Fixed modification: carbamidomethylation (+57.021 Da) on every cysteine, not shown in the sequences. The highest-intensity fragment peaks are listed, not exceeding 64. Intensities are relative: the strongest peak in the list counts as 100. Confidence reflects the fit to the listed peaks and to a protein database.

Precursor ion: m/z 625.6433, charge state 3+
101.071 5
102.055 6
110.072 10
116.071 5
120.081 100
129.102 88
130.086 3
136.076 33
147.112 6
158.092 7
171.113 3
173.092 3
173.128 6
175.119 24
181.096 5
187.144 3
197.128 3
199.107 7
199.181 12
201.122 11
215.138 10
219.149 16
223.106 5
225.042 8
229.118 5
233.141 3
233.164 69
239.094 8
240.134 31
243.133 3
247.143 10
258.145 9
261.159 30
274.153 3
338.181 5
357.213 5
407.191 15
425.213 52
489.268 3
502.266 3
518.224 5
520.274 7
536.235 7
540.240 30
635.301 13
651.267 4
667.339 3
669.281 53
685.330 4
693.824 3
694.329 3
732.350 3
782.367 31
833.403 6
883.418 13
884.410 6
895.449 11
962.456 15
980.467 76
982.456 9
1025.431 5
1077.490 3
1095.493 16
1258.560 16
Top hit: IFVEKYDPTIEDSYR
Match probability: 0.99
Mods: none; Molecular formula: C86H127N19O28; Precursor error: -0.9 ppm; Cleavages seen: 12 of 14; Observed mass: 1873.908 Da; Residues the ladder does not order: I1-F2, V3-E4
Labelled peaks: 120.081: F immonium; 980.467: y8; 233.164: a2; 669.281: y5; 425.213: y3; 136.076: Y immonium; 782.367: y6; 240.134: int. EK-H2O; 540.240: y4; 261.159: b2; 175.119: y1; 1095.493: y9; 219.149: int. FV-CO; 1258.560: y10; 962.456: y8-H2O; 407.191: int. KYD; 883.418: y7; 895.449: b7; 201.122: int. VE-CO; 247.143: int. FV; 215.138: int. TI; 258.145: int. EK; 520.274: int. VEKY; 158.092: y1-NH3; 536.235: int. EKYD; 199.107: int. PT; 102.055: E immonium; 229.118: int. VE; 181.096: int. PT-H2O; 338.181: y2; 357.213: int. VEK; 651.267: y5-H2O; 187.144: int. TI-CO; 694.329: y11(2+) iso1; 489.268: b4; 197.128: int. TI-H2O; 693.824: y11(2+); 171.113: int. PT-CO; 1077.490: y9-H2O; 243.133: int. IE

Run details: Material from Homo sapiens was analysed. Recorded for this sample: material: peripheral blood mononuclear cells; treatment: inflammatory stimulation plus dexamethasone; extract: cytoplasmic proteins. Fragmentation by HCD.